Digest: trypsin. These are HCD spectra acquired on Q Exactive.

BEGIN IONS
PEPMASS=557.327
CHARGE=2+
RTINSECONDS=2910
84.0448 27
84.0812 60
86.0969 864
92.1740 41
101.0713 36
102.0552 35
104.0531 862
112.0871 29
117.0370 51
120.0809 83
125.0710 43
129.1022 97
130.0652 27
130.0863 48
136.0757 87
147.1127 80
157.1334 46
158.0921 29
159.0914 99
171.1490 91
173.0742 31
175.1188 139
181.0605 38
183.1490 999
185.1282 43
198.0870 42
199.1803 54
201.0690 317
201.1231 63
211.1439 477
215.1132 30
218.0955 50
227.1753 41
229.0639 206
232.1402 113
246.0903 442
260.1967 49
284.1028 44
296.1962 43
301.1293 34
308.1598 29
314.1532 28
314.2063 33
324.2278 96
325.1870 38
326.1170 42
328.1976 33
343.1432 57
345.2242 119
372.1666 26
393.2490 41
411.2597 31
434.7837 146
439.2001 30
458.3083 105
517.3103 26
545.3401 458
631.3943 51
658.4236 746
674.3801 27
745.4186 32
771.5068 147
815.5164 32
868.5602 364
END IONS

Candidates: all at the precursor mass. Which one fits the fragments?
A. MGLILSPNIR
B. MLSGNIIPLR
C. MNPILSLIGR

Choose C, MNPILSLIGR.

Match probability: 99%
Peak labels:
  175.1188 y1
  232.1402 y2
  345.2242 y3
  458.3083 y4
  545.3401 y5
  658.4236 y6
  771.5068 y7
  868.5602 y8
  434.7837 y8++
  246.0903 b2
  343.1432 b3
  158.0921 y1-NH3
  215.1132 y2-NH3
  328.1976 y3-NH3
  229.0639 b2-NH3
  326.1170 b3-NH3
  439.2001 b4-NH3
  218.0955 a2
  183.1490 internal PI-CO
  199.1803 internal IL-CO
  201.1231 internal LS
  211.1439 internal PI
  227.1753 internal IL
  296.1962 internal ILS-H2O
  314.2063 internal ILS
  324.2278 internal PIL
  325.1870 internal NPI
  411.2597 internal PILS
  86.0969 L/I immonium
  104.0531 M immonium
  112.0871 R-NH3 immonium